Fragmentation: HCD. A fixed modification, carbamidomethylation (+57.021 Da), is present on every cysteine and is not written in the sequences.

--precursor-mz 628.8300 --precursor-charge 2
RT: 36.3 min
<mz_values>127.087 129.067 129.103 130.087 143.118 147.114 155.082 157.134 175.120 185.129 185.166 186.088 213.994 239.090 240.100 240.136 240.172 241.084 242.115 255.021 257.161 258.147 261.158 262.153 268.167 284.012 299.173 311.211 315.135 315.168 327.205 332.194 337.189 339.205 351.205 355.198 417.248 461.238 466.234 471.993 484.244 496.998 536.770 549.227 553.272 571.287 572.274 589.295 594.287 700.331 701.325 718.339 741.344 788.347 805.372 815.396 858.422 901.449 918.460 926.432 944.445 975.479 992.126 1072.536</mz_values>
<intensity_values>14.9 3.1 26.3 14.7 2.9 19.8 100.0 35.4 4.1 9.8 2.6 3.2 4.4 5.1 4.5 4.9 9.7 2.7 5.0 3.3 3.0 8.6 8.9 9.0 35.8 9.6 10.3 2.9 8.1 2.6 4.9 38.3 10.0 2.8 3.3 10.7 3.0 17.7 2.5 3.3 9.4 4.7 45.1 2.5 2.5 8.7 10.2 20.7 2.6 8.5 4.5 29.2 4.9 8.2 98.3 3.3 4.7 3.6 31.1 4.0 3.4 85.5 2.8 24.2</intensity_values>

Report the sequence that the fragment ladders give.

At charge 2+, a precursor m/z of 628.8300 gives a neutral mass of 1255.645 Da.

Reading the y ions from the C-terminus, with water plus a proton (19.018) as the start:
y1 147.114: +128.096 = K
y3 332.194: +185.080 = a gap that fits A + N, or G + Q (order open)
y4 461.238: +129.044 = E
y5 589.295: +128.057 = Q
y6 718.339: +129.044 = E
y7 805.372: +87.033 = S
y8 918.460: +113.088 = L/I
y9 975.479: +57.019 = G
y10 1072.536: +97.057 = P
From the last y ion to the whole peptide (MH+): 184.12 = a gap that fits A + L/I (order open)

From a start of one proton (1.007), the b ions read from the N-terminal end:
b2 185.129: +184.122 = a gap that fits A + L/I (order open)
b4 339.205: +154.076 = a gap that fits G + P (order open)

Partial sequence: [184.122]PGLSEQE[185.080]K. Read L as L or I.

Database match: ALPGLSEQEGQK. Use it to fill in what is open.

Gap 184.122 -> AL (184.121)
Gap 185.080 -> GQ (185.080)
The peptide's calculated mass is 1255.641 Da.

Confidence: confident
Assignments:
ion	m/z
y1	147.114
y3	332.194
y4	461.238
y5	589.295
y6	718.339
y7	805.372
y8	918.460
y9	975.479
y10	1072.536
y10++	536.770
b2	185.129
b4	339.205
y1-H2O	129.103
y1-NH3	130.087
y2-H2O	257.161
y2-NH3	258.147
y3-NH3	315.168
y5-H2O	571.287
y5-NH3	572.274
y6-H2O	700.331
y7-NH3	788.347
a2	157.134
a4	311.211
internal-PG-CO	127.087
internal-PG	155.082
internal-GQ	186.088
internal-LPG	268.167
internal-PGLS	355.198
internal-PGLSE	484.244